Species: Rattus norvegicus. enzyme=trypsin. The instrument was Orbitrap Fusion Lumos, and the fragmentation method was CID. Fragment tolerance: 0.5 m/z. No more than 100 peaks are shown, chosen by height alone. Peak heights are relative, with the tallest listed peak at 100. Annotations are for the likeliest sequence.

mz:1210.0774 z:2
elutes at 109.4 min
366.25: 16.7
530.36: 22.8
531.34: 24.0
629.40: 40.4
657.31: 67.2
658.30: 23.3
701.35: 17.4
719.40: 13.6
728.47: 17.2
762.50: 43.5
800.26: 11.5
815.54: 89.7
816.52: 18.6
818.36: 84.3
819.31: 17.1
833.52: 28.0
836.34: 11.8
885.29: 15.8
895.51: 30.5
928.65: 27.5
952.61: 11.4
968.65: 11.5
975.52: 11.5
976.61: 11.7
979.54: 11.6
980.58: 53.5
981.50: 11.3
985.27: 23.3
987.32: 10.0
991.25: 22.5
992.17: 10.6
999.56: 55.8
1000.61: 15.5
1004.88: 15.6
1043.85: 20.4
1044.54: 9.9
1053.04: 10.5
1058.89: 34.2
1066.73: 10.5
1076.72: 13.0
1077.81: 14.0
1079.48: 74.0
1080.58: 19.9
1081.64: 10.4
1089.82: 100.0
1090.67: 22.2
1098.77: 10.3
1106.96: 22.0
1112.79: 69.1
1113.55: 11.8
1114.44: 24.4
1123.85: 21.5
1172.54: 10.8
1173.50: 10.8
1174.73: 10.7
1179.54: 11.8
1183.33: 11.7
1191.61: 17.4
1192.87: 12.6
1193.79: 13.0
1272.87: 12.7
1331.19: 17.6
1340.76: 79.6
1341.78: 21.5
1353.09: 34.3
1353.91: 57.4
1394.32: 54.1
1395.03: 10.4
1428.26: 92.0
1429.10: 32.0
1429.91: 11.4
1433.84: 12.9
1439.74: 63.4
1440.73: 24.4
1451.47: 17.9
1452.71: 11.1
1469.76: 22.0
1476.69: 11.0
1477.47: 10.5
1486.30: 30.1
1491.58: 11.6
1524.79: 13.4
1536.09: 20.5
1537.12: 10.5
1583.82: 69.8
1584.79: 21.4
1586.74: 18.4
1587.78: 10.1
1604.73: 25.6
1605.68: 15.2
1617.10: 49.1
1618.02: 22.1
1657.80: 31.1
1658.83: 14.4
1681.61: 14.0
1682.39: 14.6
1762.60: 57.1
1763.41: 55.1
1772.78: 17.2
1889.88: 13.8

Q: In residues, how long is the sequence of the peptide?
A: Residue count: 22.

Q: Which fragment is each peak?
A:
  530.36 y(4)
  629.40 y(5)
  728.47 y(6)
  815.54 y(7)
  816.52 y(7) isotope
  818.36 b(8)-H2O
  836.34 b(8)
  928.65 y(8)
  979.54 y(18)^2
  999.56 y(9)
  1000.61 y(9) isotope
  1066.73 y(20)^2
  1079.48 b(10)
  1080.58 b(10) isotope
  1123.85 y(21)^2
  1340.76 y(12)
  1341.78 y(12) isotope
  1469.76 y(13)
  1491.58 b(14)
  1583.82 y(14)
  1584.79 y(14) isotope
  1586.74 b(15)-H2O
  1587.78 b(15)-H2O isotope
  1604.73 b(15)
  1605.68 b(15) isotope
  1772.78 b(17)-H2O
  1889.88 b(18)

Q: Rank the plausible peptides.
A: [Acetyl]-MNSSSSTVNEEPDALSVVNQLR - secure, 98%